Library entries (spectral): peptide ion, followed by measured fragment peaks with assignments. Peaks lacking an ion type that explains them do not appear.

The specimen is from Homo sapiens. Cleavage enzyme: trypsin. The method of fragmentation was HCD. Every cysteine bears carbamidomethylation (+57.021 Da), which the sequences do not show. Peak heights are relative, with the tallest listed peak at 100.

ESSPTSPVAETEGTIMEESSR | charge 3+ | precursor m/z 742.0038
169.134 11 PV-28 internal
171.114 11 VA internal
175.119 10 y1
185.093 4 SP internal
197.129 8 PV internal
199.072 5 b2-18
201.088 4 AE internal
213.087 9 ET-18 internal
231.100 7 ET internal
262.152 11 y2
286.104 11 b3-18
349.185 16 y3
383.195 9 PTSP internal
397.211 10 PVAE internal
478.228 22 y4
571.240 13 b6-18
589.256 11 b6
607.272 39 y5
738.309 100 y6
767.366 12 b8-18
785.372 9 b8
809.372 14 y15-18^2+
851.401 27 y7
952.436 25 y8
985.449 5 b10
991.465 5 y9-18
1009.466 44 y9
1120.501 9 y10-18
1138.523 16 y10
1239.555 14 y11
Estimated probability: 99%

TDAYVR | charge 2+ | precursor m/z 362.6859
112.087 2 immonium R-17
136.076 11 immonium Y
157.109 1 y1-18
158.093 5 y1-17
159.077 2 DA-28 internal
175.120 43 y1
187.073 1 DA internal
189.088 23 a2
199.072 2 b2-18
217.083 28 b2
235.145 4 YV-28 internal
257.162 15 y2-17
263.139 1 YV internal
270.110 5 b3-18
274.188 20 y2
288.120 2 b3
350.135 2 DAY internal
420.223 2 y3-17
437.253 28 y3
491.266 2 y4-17
508.291 100 y4
605.306 6 y5-18
606.297 2 y5-17
623.318 31 y5
Estimated probability: 99%

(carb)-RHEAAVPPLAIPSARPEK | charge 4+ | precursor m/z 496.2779
143.118 86 AV-28 internal
147.113 29 y1
171.113 21 AV internal
183.149 12 PL-28 internal
211.145 15 PL internal
269.130 32 b4^2+
282.181 25 PLA internal
294.182 10 VPP internal
304.648 41 b5^2+
308.195 12 PPL internal
354.183 20 b6^2+
379.234 32 PPLA internal
383.715 13 y7-18^2+
392.719 43 y7^2+
393.568 23 y11^3+
395.264 9 PLAI internal
402.709 24 b7^2+
407.265 9 VPPL internal
425.919 96 y12^3+
492.317 16 PPLAI internal
507.778 13 b9^2+
537.252 9 b4
589.849 27 y11^2+
608.289 65 b5
638.376 86 y12^2+
679.365 24 a6
690.332 13 b6-17
707.357 98 b6
784.431 100 y7
897.513 9 y8
968.551 11 y9
Estimated probability: 99%

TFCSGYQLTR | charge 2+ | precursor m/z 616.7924
101.072 6 immonium Q
120.081 20 immonium F
133.043 28 immonium C(cam)
136.076 4 immonium Y
175.119 15 y1
220.075 4 CS-28 internal
221.129 94 a2
248.070 3 CS internal
249.124 19 b2
276.167 6 y2
308.107 3 FC internal
389.251 7 y3
409.154 5 b3
483.727 5 y8-18^2+
492.732 12 y8^2+
517.309 8 y4
608.273 3 precursor-17^2+
680.373 7 y5
737.395 35 y6
824.428 55 y7
966.448 3 y8-18
967.431 4 y8-17
984.458 100 y8
Estimated probability: 99%